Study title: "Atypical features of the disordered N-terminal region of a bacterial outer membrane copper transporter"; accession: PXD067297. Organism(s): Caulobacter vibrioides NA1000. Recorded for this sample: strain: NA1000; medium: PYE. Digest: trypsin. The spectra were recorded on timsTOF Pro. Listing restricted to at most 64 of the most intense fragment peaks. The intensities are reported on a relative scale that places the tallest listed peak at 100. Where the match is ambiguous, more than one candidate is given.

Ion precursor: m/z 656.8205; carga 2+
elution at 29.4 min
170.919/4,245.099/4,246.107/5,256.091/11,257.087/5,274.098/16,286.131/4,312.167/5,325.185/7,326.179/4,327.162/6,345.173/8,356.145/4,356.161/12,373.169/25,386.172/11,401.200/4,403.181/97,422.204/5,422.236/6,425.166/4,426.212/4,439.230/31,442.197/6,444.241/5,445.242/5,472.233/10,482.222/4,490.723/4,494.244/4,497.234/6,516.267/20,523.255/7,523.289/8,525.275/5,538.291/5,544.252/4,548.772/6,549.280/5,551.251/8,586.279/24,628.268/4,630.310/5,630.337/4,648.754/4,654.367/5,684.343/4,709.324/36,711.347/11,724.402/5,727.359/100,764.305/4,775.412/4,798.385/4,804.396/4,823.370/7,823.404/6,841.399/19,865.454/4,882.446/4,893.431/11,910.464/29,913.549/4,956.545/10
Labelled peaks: [(727.359, "y7"), (403.181, "y4"), (439.230, "int. NPNL"), (910.464, "b9"), (373.169, "b4"), (586.279, "b6"), (516.267, "y5"), (841.399, "y8"), (274.098, "b3"), (893.431, "b9-NH3"), (256.091, "b3-H2O"), (472.233, "b5"), (345.173, "a4"), (325.185, "int. PNL"), (422.236, "int. PNLP"), (823.404, "y8-H2O"), (630.310, "y6"), (444.241, "a5"), (246.107, "a3")]
Sequences that fit:
1) DASVVNPNLPTGE	99%
Chemical formula: C55H89N15O22; Precursor mass error: -3.2 ppm; Intensity explained: 62%; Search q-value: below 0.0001; Protein: Aspartate--tRNA(Asp/Asn) ligase (aspS, Q9A734); Position in protein: 81-93; Taxon: Caulobacter vibrioides; Neutral mass: 1311.626 Da; Cleavage: one end was not made by the enzyme; Stretches of unproven order: D1-S3, P10-E13